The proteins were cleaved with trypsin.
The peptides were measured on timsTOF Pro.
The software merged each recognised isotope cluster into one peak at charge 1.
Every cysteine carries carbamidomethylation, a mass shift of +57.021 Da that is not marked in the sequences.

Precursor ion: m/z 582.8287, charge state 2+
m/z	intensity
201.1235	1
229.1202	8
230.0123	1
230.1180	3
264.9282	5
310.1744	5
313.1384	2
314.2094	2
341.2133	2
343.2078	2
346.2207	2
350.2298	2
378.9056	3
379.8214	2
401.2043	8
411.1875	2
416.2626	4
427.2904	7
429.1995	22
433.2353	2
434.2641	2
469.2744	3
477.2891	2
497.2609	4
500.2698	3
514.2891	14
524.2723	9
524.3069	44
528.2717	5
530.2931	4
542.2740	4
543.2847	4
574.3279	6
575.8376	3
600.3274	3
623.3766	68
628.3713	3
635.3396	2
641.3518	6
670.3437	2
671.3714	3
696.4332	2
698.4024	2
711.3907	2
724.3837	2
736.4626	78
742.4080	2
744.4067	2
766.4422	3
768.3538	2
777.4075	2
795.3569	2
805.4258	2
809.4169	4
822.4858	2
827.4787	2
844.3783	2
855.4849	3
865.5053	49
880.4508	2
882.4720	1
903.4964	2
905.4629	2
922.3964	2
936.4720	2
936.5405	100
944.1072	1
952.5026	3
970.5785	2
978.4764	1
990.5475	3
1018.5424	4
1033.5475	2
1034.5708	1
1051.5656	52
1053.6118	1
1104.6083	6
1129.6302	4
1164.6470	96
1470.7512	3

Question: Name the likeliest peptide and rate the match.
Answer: LDAELVK[hydroxyisobutyryl]YK
Estimated probability: 0.90

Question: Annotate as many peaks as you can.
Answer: 310.1744 y2 | 524.3069 y3 | 623.3766 y4 | 736.4626 y5 | 865.5053 y6 | 936.5405 y7 | 1051.5656 y8 | 229.1202 b2 | 429.1995 b4 | 542.2740 b5 | 641.3518 b6 | 855.4849 b7 | 1018.5424 b8 | 1033.5475 y8-H2O | 411.1875 b4-H2O | 524.2723 b5-H2O | 201.1235 a2 | 401.2043 a4 | 514.2891 a5 | 990.5475 a8 | 1164.6470 prec | 314.2094 int(VK[hydroxyisobutyryl]) | 427.2904 int(LVK[hydroxyisobutyryl])

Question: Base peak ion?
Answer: What appears at m/z 936.5405 is y7, namely the last 7 residues (AELVKYK), charge 1+.

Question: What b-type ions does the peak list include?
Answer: b2, b4, b5, b6, b7 and b8.

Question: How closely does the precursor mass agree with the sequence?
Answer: Using the theoretical m/z of 582.8292, one obtains an error of -0.8 ppm.